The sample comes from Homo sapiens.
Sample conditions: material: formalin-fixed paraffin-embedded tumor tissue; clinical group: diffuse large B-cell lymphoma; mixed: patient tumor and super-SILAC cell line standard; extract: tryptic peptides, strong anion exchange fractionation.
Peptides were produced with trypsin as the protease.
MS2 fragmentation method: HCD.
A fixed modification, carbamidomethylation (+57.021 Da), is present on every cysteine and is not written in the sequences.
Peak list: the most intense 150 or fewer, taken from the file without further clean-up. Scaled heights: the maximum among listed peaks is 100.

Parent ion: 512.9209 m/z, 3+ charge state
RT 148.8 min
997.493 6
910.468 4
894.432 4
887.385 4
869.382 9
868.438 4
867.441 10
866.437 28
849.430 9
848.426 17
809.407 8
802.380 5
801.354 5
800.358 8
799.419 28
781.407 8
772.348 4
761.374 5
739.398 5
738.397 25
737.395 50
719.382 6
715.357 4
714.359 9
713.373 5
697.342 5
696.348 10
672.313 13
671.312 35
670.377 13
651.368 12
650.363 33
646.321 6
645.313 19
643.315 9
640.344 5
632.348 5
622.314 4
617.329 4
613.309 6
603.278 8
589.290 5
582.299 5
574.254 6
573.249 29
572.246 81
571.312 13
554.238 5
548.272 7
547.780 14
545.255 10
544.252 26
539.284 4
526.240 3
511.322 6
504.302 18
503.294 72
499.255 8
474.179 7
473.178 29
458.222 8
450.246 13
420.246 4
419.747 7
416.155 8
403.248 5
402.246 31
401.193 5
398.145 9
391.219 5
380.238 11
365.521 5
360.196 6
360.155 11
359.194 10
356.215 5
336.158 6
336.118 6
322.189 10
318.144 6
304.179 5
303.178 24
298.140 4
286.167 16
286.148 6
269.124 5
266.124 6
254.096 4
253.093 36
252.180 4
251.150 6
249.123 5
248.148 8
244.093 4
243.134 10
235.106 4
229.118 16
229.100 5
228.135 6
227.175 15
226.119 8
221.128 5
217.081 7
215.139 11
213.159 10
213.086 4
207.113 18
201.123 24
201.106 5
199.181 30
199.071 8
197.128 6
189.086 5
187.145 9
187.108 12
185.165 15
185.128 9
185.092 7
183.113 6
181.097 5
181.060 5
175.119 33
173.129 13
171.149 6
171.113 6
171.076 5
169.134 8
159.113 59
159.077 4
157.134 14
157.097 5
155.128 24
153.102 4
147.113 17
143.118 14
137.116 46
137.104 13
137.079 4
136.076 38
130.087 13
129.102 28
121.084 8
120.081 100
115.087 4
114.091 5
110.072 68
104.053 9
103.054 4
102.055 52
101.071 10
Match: HN[+0.9840]YGVVESFTVQR
Match confidence: 99%
Close rivals: none in contention
Elemental formula: C68H101N19O22; Theoretical neutral mass: 1535.7369 Da; Mass error: +2.6 ppm; Explained intensity: 58%; Cleavages seen: 11 of 12; Source protein: HLA class II histocompatibility antigen, DRB1 beta chain (HLA-DRB1, P01911); Measured neutral mass: 1535.741 Da; Residues whose order the peaks leave open: H1-N2
What each peak is: 101.071 (imm Q), 102.055 (imm E), 110.072 (imm H), 120.081 (imm F), 121.084 (imm F iso1), 129.102 (internal-GV-CO), 136.076 (imm Y), 137.079 (imm Y iso1), 157.097 (internal-GV), 173.129 (internal-TV-CO), 175.119 (y1+), 183.113 (internal-TV-H2O), 189.086 (internal-ES-CO), 199.071 (internal-ES-H2O), 201.123 (internal-TV), 207.113 (internal-SF-CO), 217.081 (internal-ES), 221.128 (internal-FT-CO), 228.135 (internal-VQ), 229.118 (internal-VE), 235.106 (internal-SF), 249.123 (internal-FT), 253.093 (b2+), 254.096 (b2+ iso1), 286.148 (y2-NH3+), 303.178 (y2+), 304.179 (y2+ iso1), 336.118 (internal-N[+0.9840]YG), 336.158 (b6++), 398.145 (b3-H2O+), 402.246 (y3+), 403.248 (y3+ iso1), 416.155 (b3+), 473.178 (b4+), 474.179 (b4+ iso1), 503.294 (y4+), 504.302 (y4+ iso1), 544.252 (a5+), 545.255 (a5+ iso1), 554.238 (b5-H2O+), 572.246 (b5+), 573.249 (b5+ iso1), 574.254 (b5+ iso2), 632.348 (y5-H2O+), 650.363 (y5+), 651.368 (y5+ iso1), 671.312 (b6+), 672.313 (b6+ iso1), 719.382 (y6-H2O+), 737.395 (y6+), 738.397 (y6+ iso1), 739.398 (y6+ iso2), 800.358 (b7+), 801.354 (b7+ iso1), 848.426 (y7-H2O+), 849.430 (y7-H2O+ iso1), 866.437 (y7+), 867.441 (y7+ iso1), 868.438 (y7+ iso2), 869.382 (b8-H2O+), 887.385 (b8+)